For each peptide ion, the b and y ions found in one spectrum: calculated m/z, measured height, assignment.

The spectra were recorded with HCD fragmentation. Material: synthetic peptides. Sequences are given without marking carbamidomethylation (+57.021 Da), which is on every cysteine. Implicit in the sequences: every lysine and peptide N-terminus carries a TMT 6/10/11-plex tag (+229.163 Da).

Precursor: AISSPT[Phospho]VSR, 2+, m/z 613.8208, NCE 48
175.119; 100 [y1]
262.151; 13 [y2]
301.207; 56 [b1]
361.219; 9 [y3]
414.291; 32 [b2]
501.323; 33 [b3]
588.355; 48 [b4]

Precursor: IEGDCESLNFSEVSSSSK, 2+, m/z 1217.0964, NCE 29
343.254; 46 [b1]
376.276; 56 [y1]
463.308; 29 [y2]
472.297; 55 [b2]
529.318; 7 [b3]
550.340; 31 [y3]
637.372; 30 [y4]
644.345; 100 [b4]
724.404; 66 [y5]
804.376; 16 [b5]
823.472; 45 [y6]
933.419; 41 [b6]
952.515; 24 [y7]
1020.451; 23 [b7]
1039.547; 56 [y8]
1133.535; 34 [b8]
1186.615; 33 [y9]
1247.578; 44 [b9]
1300.658; 47 [y10]
1394.646; 27 [b10]
1413.742; 15 [y11]
1481.678; 12 [b11]
1500.774; 32 [y12]
1610.721; 31 [b12]
1629.817; 11 [y13]
1709.789; 25 [b13]
1789.848; 41 [y14]
1796.821; 11 [b14]
1961.896; 11 [y16]

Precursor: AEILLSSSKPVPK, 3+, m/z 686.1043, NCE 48
301.207; 21 [b1]
376.276; 14 [y1]
430.250; 67 [b2]
473.328; 100 [y2]
543.334; 42 [b3]
572.397; 3 [y3]
656.418; 35 [b4]
669.450; 10 [y4]
694.432; 4 [b9(2+)]
769.502; 15 [b5]
856.534; 5 [b6]
943.566; 2 [b7]
1030.598; 2 [b8]

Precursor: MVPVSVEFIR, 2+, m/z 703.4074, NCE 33
175.119; 75 [y1]
361.211; 88 [b1]
435.271; 25 [y3]
460.279; 100 [b2]
946.536; 75 [y8]
971.543; 12 [b7]

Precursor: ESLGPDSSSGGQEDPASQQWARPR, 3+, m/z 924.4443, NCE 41
175.119; 14 [y1]
272.172; 27 [y2]
343.198; 3 [y5(2+)]
359.213; 27 [b1]
407.228; 1 [y6(2+)]
446.245; 37 [b2]
471.257; 2 [y7(2+)]
499.310; 4 [y4]
514.773; 6 [y8(2+)]
550.291; 5 [y9(2+)]
559.329; 28 [b3]
598.818; 100 [y10(2+)]
616.350; 37 [b4]
656.331; 1 [y11(2+)]
685.389; 4 [y5]
713.403; 1 [b5]
813.448; 3 [y6]
828.430; 31 [b6]
885.419; 1 [y16(2+)]
915.462; 7 [b7]
941.506; 2 [y7]
972.451; 3 [y18(2+)]
1002.494; 5 [b8]
1028.538; 3 [y8]
1089.526; 3 [b9]
1099.576; 2 [y9]
1146.548; 3 [b10]
1163.544; 1 [y22(2+)]
1196.628; 14 [y10]
1203.569; 3 [b11]
1331.628; 1 [b12]
1575.697; 2 [b14]

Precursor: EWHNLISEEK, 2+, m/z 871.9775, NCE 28
359.213; 90 [b1]
376.276; 60 [y1]
505.318; 61 [y2]
545.292; 71 [b2]
634.361; 21 [y3]
682.351; 64 [b3]
692.875; 32 [y9(2+)]
721.393; 100 [y4]
796.394; 43 [b4]
834.477; 72 [y5]
909.478; 73 [b5]
947.561; 28 [y6]
1022.562; 47 [b6]
1061.604; 64 [y7]
1198.663; 46 [y8]
1367.679; 44 [b9]
1384.742; 41 [y9]

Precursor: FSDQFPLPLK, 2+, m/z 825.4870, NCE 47
376.276; 53 [y1]
377.239; 22 [b1]
464.271; 13 [b2]
489.360; 10 [y2]
579.298; 100 [b3]
586.413; 54 [y3]
699.497; 4 [y4]
707.356; 38 [b4]
796.549; 5 [y5]
854.425; 11 [b5]
951.477; 3 [b6]